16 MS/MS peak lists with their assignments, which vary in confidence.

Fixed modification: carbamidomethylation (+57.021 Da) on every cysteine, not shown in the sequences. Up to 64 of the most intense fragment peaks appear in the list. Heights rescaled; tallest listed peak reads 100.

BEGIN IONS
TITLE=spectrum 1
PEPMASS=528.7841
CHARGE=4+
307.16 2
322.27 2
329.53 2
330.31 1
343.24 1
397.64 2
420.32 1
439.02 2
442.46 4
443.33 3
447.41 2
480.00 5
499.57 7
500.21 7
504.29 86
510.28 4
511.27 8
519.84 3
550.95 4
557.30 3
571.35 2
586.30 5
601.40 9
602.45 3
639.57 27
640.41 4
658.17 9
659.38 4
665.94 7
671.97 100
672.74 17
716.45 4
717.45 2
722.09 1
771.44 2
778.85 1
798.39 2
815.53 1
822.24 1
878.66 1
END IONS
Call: VPCLAEKLTSELITHICK
Probability: 0.99
Molecular formula: C92H158N24O28S2
Protein's organism: Homo sapiens
Peak identities:
557.30: y4
601.40: y10²⁺
639.57: y16³⁺
658.17: y5 or y11²⁺
798.39: b7

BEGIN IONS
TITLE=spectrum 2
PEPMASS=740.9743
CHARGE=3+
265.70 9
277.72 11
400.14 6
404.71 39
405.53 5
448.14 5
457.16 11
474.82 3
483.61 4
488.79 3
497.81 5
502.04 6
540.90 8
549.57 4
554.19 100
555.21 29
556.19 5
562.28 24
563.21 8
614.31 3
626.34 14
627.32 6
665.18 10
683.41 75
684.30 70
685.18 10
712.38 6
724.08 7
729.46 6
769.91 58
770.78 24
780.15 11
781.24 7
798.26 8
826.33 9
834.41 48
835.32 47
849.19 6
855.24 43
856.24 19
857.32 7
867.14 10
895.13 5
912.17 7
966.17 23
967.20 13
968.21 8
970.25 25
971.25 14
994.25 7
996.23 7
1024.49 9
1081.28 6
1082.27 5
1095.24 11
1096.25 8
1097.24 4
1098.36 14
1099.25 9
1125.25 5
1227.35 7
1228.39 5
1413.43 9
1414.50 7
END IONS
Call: M[+15.9949]REDYDS[-18.0106]VEQDGDEPGPQR
Probability: 0.45
Not ruled out: M[+15.9949]RED[-18.0106]YDSVEQDGDEPGPQR 0.20; M[+15.9949]REDYD[-18.0106]SVEQDGDEPGPQR 0.15; M[+15.9949]RE[-18.0106]DYDSVEQDGDEPGPQR 0.10
The doubt is over which residue is modified.
Protein's organism: Homo sapiens
Peak identities (best match):
265.70: b4-H2O²⁺
277.72: y5²⁺
400.14: y3
404.71: b6-H2O²⁺
448.14: b7²⁺
457.16: y4
497.81: b8²⁺
549.57: y10²⁺
554.19: y5
555.21: y5 M+1
562.28: b9²⁺
614.31: y11²⁺
626.34: b10²⁺
665.18: y6-H2O
683.41: y6 or b11²⁺
712.38: b12²⁺
769.91: b13²⁺
798.26: y7
826.33: b6
834.41: b14²⁺
855.24: y8
856.24: y8 M+1
867.14: a7
895.13: b7
970.25: y9
971.25: y9 M+1
994.25: b8
1098.36: y10
1099.25: y10 M+1
1227.35: y11
1228.39: y11 M+1

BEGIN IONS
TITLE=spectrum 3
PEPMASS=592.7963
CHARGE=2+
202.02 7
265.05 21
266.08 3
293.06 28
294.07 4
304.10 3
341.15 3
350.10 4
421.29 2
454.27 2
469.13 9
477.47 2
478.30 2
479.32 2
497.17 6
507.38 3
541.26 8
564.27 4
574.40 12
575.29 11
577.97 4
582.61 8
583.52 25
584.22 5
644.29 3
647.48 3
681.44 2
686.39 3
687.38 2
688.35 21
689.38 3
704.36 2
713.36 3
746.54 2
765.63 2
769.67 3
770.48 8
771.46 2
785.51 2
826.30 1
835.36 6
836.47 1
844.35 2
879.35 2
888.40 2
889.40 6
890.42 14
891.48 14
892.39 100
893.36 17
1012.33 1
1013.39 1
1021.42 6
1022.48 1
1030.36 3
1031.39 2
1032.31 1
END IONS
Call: YEGFFSLWK[+8.0142]
Probability: 0.99
Molecular formula: C54[13C]6H77N9[15N]2O14
Protein's organism: Homo sapiens
Peak identities:
265.05: a2
293.06: b2
341.15: y2
350.10: b3
454.27: y3
469.13: a4
497.17: b4
541.26: y4
583.52: p-H2O²⁺
644.29: b5
688.35: y5
689.38: y5 M+1
713.36: b6-H2O
826.30: b7-H2O
835.36: y6
836.47: y6 M+1
844.35: b7
892.39: y7
893.36: y7 M+1
1021.42: y8
1022.48: y8 M+1
1030.36: b8
1031.39: b8 M+1

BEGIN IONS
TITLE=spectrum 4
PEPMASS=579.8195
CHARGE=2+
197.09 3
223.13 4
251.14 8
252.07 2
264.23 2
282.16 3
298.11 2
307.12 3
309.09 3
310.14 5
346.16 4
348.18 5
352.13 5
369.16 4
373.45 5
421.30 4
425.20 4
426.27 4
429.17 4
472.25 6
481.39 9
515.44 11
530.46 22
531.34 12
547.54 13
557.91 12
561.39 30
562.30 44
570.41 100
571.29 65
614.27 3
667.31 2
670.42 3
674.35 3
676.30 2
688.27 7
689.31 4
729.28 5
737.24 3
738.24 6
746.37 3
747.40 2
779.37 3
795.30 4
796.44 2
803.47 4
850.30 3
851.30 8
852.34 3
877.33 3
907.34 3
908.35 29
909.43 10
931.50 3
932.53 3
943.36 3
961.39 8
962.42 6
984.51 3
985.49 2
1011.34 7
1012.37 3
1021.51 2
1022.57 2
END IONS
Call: HILQQQETR[+6.0201]
Probability: 0.98
Molecular formula: C42[13C]6H81N17O16
Protein's organism: Homo sapiens
Peak identities:
223.13: a2
251.14: b2
264.23: y2-H2O
282.16: y2
346.16: b3-H2O
570.41: p-H2O²⁺
667.31: y5
795.30: y6
796.44: y6 M+1
877.33: b7
908.35: y7
909.43: y7 M+1
961.39: b8-NH3
962.42: b8-NH3 M+1
1021.51: y8
1022.57: y8 M+1

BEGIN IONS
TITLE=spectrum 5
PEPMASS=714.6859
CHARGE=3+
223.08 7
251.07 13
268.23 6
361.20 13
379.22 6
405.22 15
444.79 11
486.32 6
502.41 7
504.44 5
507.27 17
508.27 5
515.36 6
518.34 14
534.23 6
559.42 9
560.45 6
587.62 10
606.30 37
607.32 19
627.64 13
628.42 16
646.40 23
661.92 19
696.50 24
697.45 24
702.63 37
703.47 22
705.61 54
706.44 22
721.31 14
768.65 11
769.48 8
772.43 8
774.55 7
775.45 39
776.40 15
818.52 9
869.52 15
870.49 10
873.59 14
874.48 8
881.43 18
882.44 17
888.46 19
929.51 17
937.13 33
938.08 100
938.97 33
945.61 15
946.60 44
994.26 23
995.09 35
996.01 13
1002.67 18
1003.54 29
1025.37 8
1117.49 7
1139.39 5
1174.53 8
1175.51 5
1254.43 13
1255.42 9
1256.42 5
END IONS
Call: HIQQVDCSGNDLEQLHIK[+8.0142]
Probability: 0.99
Molecular formula: C83[13C]6H144N26[15N]2O31S
Protein's organism: Homo sapiens
Peak identities:
223.08: a2
251.07: b2
268.23: y2
361.20: b3-H2O or b6²⁺
379.22: b3
405.22: y3
444.79: y7²⁺
502.41: y8²⁺
504.44: b9-H2O²⁺
507.27: b4
508.27: b4 M+1
518.34: y4
559.42: y9²⁺
587.62: y10²⁺
606.30: b5
607.32: b5 M+1
627.64: b11²⁺
628.42: y5-H2O
646.40: y5
721.31: b6
775.45: y6
776.40: y6 M+1
818.52: y14²⁺
869.52: b15²⁺
873.59: y15-H2O²⁺
881.43: b7
888.46: y7
938.08: b16²⁺
946.60: y16²⁺
1003.54: y8
1025.37: b9
1117.49: y9
1139.39: b10
1174.53: y10
1175.51: y10 M+1
1254.43: b11
1255.42: b11 M+1

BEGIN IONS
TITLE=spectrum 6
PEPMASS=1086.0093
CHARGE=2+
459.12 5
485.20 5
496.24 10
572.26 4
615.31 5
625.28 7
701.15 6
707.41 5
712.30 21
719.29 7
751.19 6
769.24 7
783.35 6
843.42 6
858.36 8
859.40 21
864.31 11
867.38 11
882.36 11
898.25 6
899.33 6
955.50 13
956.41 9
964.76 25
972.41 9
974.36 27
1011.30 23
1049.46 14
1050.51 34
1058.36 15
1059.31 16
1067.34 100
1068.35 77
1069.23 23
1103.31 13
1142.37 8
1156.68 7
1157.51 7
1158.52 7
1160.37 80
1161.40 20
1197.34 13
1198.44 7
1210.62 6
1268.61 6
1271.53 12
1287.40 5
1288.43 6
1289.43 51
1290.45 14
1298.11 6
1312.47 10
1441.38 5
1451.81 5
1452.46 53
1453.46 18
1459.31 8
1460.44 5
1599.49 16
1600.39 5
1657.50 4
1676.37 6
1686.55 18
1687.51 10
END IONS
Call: IEIESFYEGEDFSETLTR[+6.0201]
Probability: 0.99
Molecular formula: C90[13C]6H141N21O36
Protein's organism: Homo sapiens
Peak identities:
485.20: b4
496.24: y4
572.26: b5
625.28: y5
701.15: b6-H2O
712.30: y6
719.29: b6
859.40: y7
864.31: b7-H2O
882.36: b7
964.76: y16²⁺
974.36: y8
1011.30: b8
1103.31: y9
1142.37: y10-H2O
1160.37: y10
1161.40: y10 M+1
1197.34: b10
1198.44: b10 M+1
1289.43: y11
1290.45: y11 M+1
1312.47: b11
1441.38: b12-H2O
1452.46: y12
1453.46: y12 M+1
1599.49: y13
1600.39: y13 M+1
1657.50: b14-H2O
1686.55: y14
1687.51: y14 M+1

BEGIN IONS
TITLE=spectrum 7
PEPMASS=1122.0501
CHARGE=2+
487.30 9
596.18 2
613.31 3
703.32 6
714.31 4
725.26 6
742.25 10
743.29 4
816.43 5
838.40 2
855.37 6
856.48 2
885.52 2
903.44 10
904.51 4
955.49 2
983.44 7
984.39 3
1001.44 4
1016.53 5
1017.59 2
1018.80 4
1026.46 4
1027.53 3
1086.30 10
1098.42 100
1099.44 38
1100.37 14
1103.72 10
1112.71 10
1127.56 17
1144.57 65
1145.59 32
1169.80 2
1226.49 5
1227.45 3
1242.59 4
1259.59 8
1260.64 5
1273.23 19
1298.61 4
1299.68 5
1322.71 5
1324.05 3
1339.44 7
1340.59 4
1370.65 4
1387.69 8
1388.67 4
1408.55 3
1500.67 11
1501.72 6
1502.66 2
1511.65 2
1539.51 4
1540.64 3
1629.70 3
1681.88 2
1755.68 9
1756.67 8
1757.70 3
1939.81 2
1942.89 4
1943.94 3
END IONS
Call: [+42.0106]-EMLTADNLDIDNM[+15.9949]RHKIR
Probability: 0.25
Not ruled out: VSLSPAMGWGEGSGAGRPGKEGR 0.10; [+42.0106]-EMLTADNLDIDNMRH[+15.9949]KIR 0.05
Peak identities (best match):
703.32: b6
838.40: y6-H2O
856.48: y6
1112.71: p-H2O²⁺
1370.65: b12-NH3
1387.69: b12
1388.67: b12 M+1

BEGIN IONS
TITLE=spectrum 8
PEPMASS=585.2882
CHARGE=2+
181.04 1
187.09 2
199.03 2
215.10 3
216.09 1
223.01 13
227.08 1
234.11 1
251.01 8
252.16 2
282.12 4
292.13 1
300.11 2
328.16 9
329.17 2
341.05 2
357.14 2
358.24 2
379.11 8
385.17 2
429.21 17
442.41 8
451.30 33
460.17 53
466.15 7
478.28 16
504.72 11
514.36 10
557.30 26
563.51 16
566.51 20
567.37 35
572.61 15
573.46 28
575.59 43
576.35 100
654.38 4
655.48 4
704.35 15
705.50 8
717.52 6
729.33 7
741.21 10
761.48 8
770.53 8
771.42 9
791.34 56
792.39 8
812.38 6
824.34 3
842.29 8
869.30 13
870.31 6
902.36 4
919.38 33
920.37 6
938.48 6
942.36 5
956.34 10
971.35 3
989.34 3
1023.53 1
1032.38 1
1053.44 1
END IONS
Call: SYQSFQTFR[+6.0201]
Probability: 0.99
Molecular formula: C47[13C]6H74N14O16
Protein's organism: Homo sapiens
Peak identities:
181.04: y1
223.01: a2
251.01: b2
328.16: y2
379.11: b3
429.21: y3
451.30: y7-H2O²⁺
460.17: y7²⁺
466.15: b4
557.30: y4
576.35: p-H2O²⁺
704.35: y5
705.50: y5 M+1
741.21: b6
791.34: y6
792.39: y6 M+1
824.34: b7-H2O
842.29: b7
902.36: y7-NH3
919.38: y7
920.37: y7 M+1
971.35: b8-H2O
989.34: b8

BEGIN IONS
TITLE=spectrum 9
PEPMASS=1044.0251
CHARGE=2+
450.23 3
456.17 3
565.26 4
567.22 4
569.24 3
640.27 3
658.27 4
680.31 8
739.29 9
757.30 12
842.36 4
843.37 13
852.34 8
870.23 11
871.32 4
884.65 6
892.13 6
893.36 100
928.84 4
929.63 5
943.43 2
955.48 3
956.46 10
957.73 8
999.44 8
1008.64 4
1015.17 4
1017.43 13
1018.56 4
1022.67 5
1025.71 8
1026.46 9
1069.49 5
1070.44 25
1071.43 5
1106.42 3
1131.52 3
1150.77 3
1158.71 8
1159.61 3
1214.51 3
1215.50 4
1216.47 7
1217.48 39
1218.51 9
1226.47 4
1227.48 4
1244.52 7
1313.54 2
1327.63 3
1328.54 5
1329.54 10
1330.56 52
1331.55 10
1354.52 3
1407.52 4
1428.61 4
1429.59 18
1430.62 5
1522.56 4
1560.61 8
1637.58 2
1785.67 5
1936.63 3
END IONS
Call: ATEPQMVLFNLYDDWLK[+4.0251]
Probability: 0.99
Molecular formula: C97H139[2H]4N21O28S
Protein's organism: Homo sapiens
Peak identities:
450.23: y3
565.26: y4
640.27: b6-H2O
658.27: b6
680.31: y5
739.29: b7-H2O
757.30: b7
842.36: a8
843.37: y6
852.34: b8-H2O
870.23: b8
871.32: b8 M+1
893.36: y14²⁺
956.46: y7
957.73: y15²⁺
999.44: b9-H2O
1008.64: y16²⁺
1017.43: b9
1018.56: b9 M+1
1070.44: y8
1071.43: y8 M+1
1131.52: b10
1216.47: a11
1217.48: y9
1218.51: y9 M+1
1226.47: b11-H2O
1227.48: b11-NH3
1244.52: b11
1313.54: y10-NH3
1330.56: y10
1331.55: y10 M+1
1407.52: b12
1429.59: y11
1430.62: y11 M+1
1522.56: b13
1560.61: y12
1637.58: b14
1785.67: y14

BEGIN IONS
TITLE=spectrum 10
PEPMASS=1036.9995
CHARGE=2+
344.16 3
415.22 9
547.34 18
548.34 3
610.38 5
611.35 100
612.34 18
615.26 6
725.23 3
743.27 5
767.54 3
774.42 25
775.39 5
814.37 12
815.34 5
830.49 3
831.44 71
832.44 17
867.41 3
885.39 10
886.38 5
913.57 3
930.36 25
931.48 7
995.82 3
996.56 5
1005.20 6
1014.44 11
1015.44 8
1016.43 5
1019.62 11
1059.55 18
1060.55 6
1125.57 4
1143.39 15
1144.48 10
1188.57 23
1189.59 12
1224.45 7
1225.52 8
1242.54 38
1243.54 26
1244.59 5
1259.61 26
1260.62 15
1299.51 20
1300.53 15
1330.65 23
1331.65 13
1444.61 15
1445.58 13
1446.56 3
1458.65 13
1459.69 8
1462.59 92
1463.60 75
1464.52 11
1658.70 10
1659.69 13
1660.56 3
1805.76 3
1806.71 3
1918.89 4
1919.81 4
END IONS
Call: DVDDGLQAAEEVGYPVM[+15.9949]IK[+8.0142]
Probability: 0.99
Molecular formula: C83[13C]6H141N19[15N]2O33S
Protein's organism: Homo sapiens
Peak identities:
415.22: y3
611.35: y5
612.34: y5 M+1
615.26: b6
725.23: b7-H2O
743.27: b7
774.42: y6
775.39: y6 M+1
814.37: b8
815.34: b8 M+1
831.44: y7
832.44: y7 M+1
867.41: b9-H2O
885.39: b9
886.38: b9 M+1
913.57: y8-NH3
930.36: y8 or y17²⁺
1014.44: b10
1015.44: b10 M+1
1059.55: y9
1060.55: y9 M+1
1125.57: b11-H2O
1143.39: b11
1144.48: b11 M+1
1188.57: y10
1189.59: y10 M+1
1224.45: b12-H2O
1225.52: b12-NH3
1242.54: b12
1243.54: b12 M+1
1259.61: y11
1260.62: y11 M+1
1299.51: b13
1300.53: b13 M+1
1330.65: y12
1331.65: y12 M+1
1444.61: b14-H2O
1458.65: y13
1459.69: y13 M+1
1462.59: b14
1463.60: b14 M+1
1658.70: b16
1659.69: b16 M+1
1805.76: b17
1806.71: b17 M+1
1918.89: b18
1919.81: b18 M+1

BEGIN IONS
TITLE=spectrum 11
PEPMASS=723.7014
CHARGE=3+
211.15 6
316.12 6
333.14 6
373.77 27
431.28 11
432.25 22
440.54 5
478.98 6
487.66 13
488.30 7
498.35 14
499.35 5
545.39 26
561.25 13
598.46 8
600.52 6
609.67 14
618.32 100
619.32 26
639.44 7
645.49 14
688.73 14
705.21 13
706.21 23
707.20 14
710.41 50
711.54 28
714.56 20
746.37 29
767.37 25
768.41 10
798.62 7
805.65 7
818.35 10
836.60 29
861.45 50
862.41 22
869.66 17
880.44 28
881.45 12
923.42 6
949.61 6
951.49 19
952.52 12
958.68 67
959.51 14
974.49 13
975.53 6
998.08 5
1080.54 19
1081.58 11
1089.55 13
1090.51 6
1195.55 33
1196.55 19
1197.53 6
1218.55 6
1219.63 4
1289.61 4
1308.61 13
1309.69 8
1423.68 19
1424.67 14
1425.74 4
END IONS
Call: [+26.0157]-ARPFPDGLAEDIDKGEVSAR
Probability: 0.85
Protein's organism: Homo sapiens
Peak identities:
316.12: y3-NH3
333.14: y3
373.77: y7²⁺
431.28: y8²⁺
432.25: y4
498.35: b4
499.35: b4 M+1
545.39: y10²⁺
561.25: y5
598.46: b11²⁺
609.67: y11²⁺
618.32: y6
619.32: y6 M+1
639.44: y18³⁺
645.49: y12²⁺
710.41: b6
711.54: b6 M+1
746.37: y7
767.37: b7
768.41: b7 M+1
836.60: y16²⁺
861.45: y8
869.66: b16²⁺
880.44: b8
881.45: b8 M+1
923.42: a9
949.61: y18-H2O²⁺
951.49: b9
952.52: b9 M+1
958.68: y18²⁺
974.49: y9
975.53: y9 M+1
998.08: b19²⁺
1080.54: b10
1081.58: b10 M+1
1089.55: y10
1090.51: y10 M+1
1195.55: b11
1196.55: b11 M+1
1218.55: y11
1219.63: y11 M+1
1289.61: y12
1308.61: b12
1309.69: b12 M+1
1423.68: b13
1424.67: b13 M+1

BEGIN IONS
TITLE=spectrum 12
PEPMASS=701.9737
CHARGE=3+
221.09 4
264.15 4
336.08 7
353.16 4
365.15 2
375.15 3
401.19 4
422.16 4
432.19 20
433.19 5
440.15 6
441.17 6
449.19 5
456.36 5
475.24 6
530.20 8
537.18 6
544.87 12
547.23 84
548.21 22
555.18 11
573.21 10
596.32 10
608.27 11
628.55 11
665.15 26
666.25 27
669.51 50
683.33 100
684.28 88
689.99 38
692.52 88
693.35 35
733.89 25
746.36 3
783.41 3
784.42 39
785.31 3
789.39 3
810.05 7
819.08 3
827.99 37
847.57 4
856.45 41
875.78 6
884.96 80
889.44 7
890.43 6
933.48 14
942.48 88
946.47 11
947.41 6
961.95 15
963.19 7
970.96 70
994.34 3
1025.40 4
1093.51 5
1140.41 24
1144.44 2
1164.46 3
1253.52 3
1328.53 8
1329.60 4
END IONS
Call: YGDGGSTFQSTTGHCVHMR[+6.0201]
Probability: 0.99
Molecular formula: C80[13C]6H128N28O30S2
Protein's organism: Homo sapiens
Peak identities:
221.09: b2
336.08: b3
365.15: a4
375.15: b4-H2O
422.16: a5
432.19: b5-H2O or y3-NH3
449.19: y3
530.20: y4-H2O
537.18: b6
596.32: y10²⁺
689.99: b14-H2O²⁺
733.89: y12²⁺
784.42: y13²⁺
827.99: y14²⁺
856.45: y15²⁺
884.96: y16²⁺
933.48: y17-H2O²⁺
942.48: y17²⁺
961.95: y18-H2O²⁺
970.96: y18²⁺

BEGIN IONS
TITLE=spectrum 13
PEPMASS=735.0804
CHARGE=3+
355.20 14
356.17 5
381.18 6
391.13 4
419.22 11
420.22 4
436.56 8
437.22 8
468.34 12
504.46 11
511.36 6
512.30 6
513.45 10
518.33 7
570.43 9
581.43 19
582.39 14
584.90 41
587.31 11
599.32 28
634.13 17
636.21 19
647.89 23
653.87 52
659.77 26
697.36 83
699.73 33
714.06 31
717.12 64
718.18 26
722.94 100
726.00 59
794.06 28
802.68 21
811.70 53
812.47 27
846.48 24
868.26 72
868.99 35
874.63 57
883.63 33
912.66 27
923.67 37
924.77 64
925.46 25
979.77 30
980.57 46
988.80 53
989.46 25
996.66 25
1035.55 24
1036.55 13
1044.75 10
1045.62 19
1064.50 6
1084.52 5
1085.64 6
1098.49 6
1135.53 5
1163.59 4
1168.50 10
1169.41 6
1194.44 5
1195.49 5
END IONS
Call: LLQIIER[+6.0201]YPEETLSLM[+15.9949]TK[+4.0251]
Probability: 0.99
Molecular formula: C92[13C]6H161[2H]4N23O31S
Protein's organism: Homo sapiens
Peak identities:
355.20: b3
381.18: y3-H2O
468.34: b4
518.33: b8²⁺
581.43: b5
584.90: y10²⁺
599.32: y5
659.77: y16³⁺
697.36: y17³⁺
794.06: b13-H2O²⁺
811.70: y13²⁺
846.48: b14²⁺
868.26: y14²⁺
924.77: y15²⁺
988.80: y16²⁺
1035.55: b8
1036.55: b8 M+1
1045.62: y17²⁺
1168.50: y10
1169.41: y10 M+1

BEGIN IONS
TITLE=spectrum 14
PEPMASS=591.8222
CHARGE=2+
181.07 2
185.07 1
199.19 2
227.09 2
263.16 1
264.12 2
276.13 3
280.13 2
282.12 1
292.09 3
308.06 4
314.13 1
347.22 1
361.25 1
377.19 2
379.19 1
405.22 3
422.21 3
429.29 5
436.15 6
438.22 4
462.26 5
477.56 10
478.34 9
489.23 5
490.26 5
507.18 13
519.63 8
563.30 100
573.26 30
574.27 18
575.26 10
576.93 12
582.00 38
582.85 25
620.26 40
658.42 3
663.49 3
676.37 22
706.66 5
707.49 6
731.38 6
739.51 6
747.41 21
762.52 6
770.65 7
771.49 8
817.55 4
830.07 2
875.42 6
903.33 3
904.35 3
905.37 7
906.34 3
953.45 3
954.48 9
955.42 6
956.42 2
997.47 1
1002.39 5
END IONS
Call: SGYQALPWVR[+6.0201]
Probability: 0.99
Molecular formula: C49[13C]6H81N15O14
Peak identities:
181.07: y1
308.06: b3
436.15: b4
438.22: y7²⁺
489.23: b5-H2O
507.18: b5
563.30: y4
620.26: b6
658.42: y5-H2O
676.37: y5
747.41: y6
903.33: b8
1002.39: b9

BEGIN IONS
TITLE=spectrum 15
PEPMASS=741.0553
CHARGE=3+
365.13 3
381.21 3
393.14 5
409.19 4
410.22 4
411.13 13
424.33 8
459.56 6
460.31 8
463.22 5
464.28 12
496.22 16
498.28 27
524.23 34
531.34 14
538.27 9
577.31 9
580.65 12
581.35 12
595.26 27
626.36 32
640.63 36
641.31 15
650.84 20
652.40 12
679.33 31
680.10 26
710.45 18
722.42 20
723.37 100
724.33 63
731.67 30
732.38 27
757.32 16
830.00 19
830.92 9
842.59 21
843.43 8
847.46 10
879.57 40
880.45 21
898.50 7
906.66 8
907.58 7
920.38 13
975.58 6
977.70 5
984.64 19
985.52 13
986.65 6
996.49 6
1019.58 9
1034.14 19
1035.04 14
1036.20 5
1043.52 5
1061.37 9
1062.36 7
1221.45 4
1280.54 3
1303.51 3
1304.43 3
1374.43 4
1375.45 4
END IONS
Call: AISHEHSPSDLEAHFVPLVK[+8.0142]
Probability: 0.99
Molecular formula: C94[13C]6H153N25[15N]2O30
Protein's organism: Homo sapiens
Peak identities:
381.21: a4
409.19: b4
424.33: y7²⁺
464.28: y4
524.23: y9²⁺
531.34: b10²⁺
538.27: b5
580.65: y10²⁺ or b16-H2O³⁺
650.84: y17³⁺ or b18-H2O³⁺
652.40: b12²⁺
710.45: y6
830.00: b15²⁺
842.59: y15²⁺
847.46: y7
879.57: b16²⁺
984.64: b18²⁺
1034.14: b19²⁺
1043.52: b10-H2O
1061.37: b10
1062.36: b10 M+1
1303.51: b12

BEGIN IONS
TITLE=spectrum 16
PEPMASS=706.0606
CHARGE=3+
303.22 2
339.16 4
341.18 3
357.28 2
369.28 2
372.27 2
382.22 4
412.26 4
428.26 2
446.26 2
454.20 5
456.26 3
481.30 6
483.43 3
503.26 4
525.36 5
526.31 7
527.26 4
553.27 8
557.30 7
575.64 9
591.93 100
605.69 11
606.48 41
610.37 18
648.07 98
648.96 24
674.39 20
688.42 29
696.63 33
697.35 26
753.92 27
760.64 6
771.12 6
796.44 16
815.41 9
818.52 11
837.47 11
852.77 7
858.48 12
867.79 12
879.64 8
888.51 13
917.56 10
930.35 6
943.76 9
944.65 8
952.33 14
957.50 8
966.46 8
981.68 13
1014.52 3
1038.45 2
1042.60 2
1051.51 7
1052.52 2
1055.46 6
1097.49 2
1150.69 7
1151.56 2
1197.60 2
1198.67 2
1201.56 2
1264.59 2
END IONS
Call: VIQALAM[+15.9949]K[+8.0142]GDVENIEVVQK[+8.0142]
Probability: 0.99
Molecular formula: C79[13C]12H158N20[15N]4O30S
Protein's organism: Homo sapiens
Peak identities:
341.18: b3
382.22: y3
412.26: b4
481.30: y4
525.36: b5
526.31: b10²⁺
575.64: b11²⁺
610.37: y5
688.42: b13-H2O²⁺
697.35: b13²⁺
753.92: b14²⁺
796.44: y14²⁺
818.52: b15²⁺
837.47: y7
867.79: b16²⁺
879.64: b8 or y16-H2O²⁺
888.51: y16²⁺
917.56: b17²⁺
943.76: y17-H2O²⁺
952.33: y17²⁺
966.46: y8
981.68: b18²⁺
1051.51: b10
1052.52: b10 M+1
1150.69: b11
1151.56: b11 M+1

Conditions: This sample is of Homo sapiens origin. The protease used was trypsin. The experiment used LTQ Orbitrap Velos as its mass spectrometer. Fragment masses are of low resolution, good to about 0.5 m/z.